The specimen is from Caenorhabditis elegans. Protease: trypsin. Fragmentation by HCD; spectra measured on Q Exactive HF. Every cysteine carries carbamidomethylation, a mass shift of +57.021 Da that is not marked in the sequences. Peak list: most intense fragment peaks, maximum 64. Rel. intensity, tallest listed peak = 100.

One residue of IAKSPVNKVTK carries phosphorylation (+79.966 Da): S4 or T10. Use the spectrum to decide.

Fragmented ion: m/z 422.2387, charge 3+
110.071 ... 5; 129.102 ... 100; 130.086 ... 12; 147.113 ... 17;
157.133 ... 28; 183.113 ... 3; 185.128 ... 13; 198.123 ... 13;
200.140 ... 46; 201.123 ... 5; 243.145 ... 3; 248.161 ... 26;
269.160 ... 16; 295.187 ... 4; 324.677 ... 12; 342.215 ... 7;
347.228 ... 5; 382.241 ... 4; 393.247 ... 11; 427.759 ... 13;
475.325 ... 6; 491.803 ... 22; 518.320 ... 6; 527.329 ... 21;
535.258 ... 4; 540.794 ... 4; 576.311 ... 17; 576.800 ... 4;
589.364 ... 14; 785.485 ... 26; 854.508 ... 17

A modification at S4 accounts for y2 at 248.161, y5 at 589.364 and y7 at 785.485, whereas one at T10 does not. Assigned site S4: IAKS(+79.97)PVNKVTK.

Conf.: 0.99
Ions assigned:
m/z 129.102: y1-H2O
m/z 130.086: y1-NH3
m/z 147.113: y1
m/z 157.133: a2
m/z 183.113: int VT-H2O
m/z 185.128: b2
m/z 200.140: int AK
m/z 201.123: int VT
m/z 243.145: int NK
m/z 248.161: y2
m/z 295.187: y5 2+
m/z 342.215: int VNK
m/z 347.228: y3
m/z 382.241: b4-H3PO4
m/z 393.247: y7 2+
m/z 427.759: y8-H3PO4 2+
m/z 475.325: y4
m/z 491.803: y9-H3PO4 2+
m/z 540.794: y9 2+
m/z 576.311: y10 2+
m/z 589.364: y5
m/z 785.485: y7
m/z 854.508: y8-H3PO4